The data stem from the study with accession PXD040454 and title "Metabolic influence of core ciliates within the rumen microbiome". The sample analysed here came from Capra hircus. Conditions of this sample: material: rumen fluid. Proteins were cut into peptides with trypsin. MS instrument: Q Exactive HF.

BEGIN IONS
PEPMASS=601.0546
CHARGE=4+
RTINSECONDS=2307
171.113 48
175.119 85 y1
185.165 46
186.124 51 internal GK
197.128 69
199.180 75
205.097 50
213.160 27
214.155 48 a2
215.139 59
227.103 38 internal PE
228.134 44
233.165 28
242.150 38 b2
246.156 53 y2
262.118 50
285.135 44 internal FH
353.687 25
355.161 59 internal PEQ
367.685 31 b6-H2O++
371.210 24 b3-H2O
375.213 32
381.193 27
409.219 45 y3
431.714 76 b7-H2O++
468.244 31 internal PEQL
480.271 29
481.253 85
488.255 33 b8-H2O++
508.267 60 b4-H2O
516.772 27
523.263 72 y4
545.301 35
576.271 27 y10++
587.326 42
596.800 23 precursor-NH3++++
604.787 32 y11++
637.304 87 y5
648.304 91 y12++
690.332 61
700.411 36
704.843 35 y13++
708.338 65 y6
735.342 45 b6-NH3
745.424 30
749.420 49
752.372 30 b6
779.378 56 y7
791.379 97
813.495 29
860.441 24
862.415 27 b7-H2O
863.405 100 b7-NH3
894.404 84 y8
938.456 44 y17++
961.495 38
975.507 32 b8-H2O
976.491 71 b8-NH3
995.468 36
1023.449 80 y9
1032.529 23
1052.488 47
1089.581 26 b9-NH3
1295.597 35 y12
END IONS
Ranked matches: {"QLFHPEQLISGKEDAANNYAR": "99%"}
Elemental formula: C105H161N31O34
Monoisotopic mass: 2400.1822 Da
Mass error: +2.9 ppm
Bond coverage: 16 of 20
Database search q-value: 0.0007
Order taken from the database: Q1-L2, F3-H4, P5-E6, Q7-L8